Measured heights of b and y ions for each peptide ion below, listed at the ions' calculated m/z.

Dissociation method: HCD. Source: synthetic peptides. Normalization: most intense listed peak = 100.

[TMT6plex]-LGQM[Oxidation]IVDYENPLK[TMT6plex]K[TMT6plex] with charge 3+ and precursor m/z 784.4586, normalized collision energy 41
343.254,66 b1
367.270,9 y2^2+
376.276,87 y1
400.276,45 b2
423.812,3 y3^2+
472.339,100 y4^2+
528.334,94 b3
529.360,45 y5^2+
593.882,9 y6^2+
675.413,49 y7^2+
732.927,8 y8^2+
733.534,34 y2
782.461,7 y9^2+
839.003,4 y10^2+
846.618,12 y3
887.522,4 b6
943.670,52 y4
988.550,2 b13^2+
1002.549,12 b7
1057.713,15 y5
1165.612,1 b8
1186.756,7 y6
1349.819,6 y7
1464.846,7 y8
1563.915,5 y9
1676.999,1 y10
1976.093,1 b13

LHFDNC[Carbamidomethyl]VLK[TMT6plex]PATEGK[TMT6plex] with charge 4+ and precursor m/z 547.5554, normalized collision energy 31
251.150,21 b2
314.148,11 b5^2+
376.276,16 y1
394.163,11 b6^2+
398.219,5 b3
416.242,26 y6^2+
433.297,37 y2
562.340,16 y3
594.871,42 y7^2+
627.289,11 b5
651.413,100 y8^2+
663.387,26 y4
678.868,47 b9^2+
700.948,5 y9^2+
734.425,11 y5
787.319,32 b6
831.477,53 y6
886.388,11 b7

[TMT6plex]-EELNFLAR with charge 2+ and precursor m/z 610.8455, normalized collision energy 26
175.119,92 y1
246.156,7 y2
359.213,24 b1
488.255,43 b2
506.309,4 y4
601.339,14 b3
620.352,7 y5
715.382,52 b4
733.436,34 y6
862.451,100 b5
975.535,49 b6
1046.572,63 b7